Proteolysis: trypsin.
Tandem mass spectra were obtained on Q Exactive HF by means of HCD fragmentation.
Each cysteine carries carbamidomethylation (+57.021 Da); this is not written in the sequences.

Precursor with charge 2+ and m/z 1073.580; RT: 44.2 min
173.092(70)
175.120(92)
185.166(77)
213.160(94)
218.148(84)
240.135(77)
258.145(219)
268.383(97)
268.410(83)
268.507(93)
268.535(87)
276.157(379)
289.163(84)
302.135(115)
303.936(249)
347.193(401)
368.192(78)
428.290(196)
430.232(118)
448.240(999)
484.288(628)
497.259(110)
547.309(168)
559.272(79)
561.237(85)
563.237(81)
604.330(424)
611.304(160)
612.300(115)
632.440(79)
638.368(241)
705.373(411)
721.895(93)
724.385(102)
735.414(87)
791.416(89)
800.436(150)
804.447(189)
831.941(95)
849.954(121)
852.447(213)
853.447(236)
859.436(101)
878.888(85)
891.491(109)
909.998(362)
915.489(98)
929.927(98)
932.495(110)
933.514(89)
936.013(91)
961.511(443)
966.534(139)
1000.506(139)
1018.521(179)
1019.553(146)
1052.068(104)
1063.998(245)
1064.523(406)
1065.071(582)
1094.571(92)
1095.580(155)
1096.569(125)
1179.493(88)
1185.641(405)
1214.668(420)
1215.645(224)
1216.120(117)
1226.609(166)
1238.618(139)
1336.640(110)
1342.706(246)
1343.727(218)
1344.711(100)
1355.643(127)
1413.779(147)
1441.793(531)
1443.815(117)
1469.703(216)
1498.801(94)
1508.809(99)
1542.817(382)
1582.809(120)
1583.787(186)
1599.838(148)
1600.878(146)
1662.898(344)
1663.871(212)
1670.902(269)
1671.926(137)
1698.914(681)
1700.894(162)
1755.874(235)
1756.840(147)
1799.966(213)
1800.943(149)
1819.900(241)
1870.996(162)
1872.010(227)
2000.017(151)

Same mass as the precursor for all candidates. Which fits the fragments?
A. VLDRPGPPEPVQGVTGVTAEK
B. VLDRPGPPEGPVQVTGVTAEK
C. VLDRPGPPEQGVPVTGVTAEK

VLDRPGPPEGPVQVTGVTAEK, labeled B.

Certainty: very high, 99%
Peak labels:
173.09  internal TA
185.17  a2
213.16  b2
258.15  y2-H2O
276.16  y2
302.14  internal TAE
347.19  y3
430.23  y4-H2O
448.24  y4
484.29  b4
547.31  y5
604.33  y6
638.37  b6
705.37  y7
735.41  b7
791.42  b16-H2O^2
800.44  b16^2
804.45  y8
831.94  y17^2
849.95  b17^2
891.49  b18-H2O^2
910.00  y18^2
915.49  y9-NH3
932.50  y9
933.51  a9
936.01  b19^2
961.51  b9
1000.51  b20^2
1018.52  b10
1065.07  p-NH3^2
1185.64  y12
1214.67  b12
1342.71  b13
1413.78  a14
1441.79  b14
1508.81  y15
1542.82  b15
1582.81  b16-NH3
1599.84  b16
1662.90  y17
1698.91  b17
1799.97  b18
1800.94  y18-H2O
1871.00  b19
1872.01  b19 iso1
2000.02  b20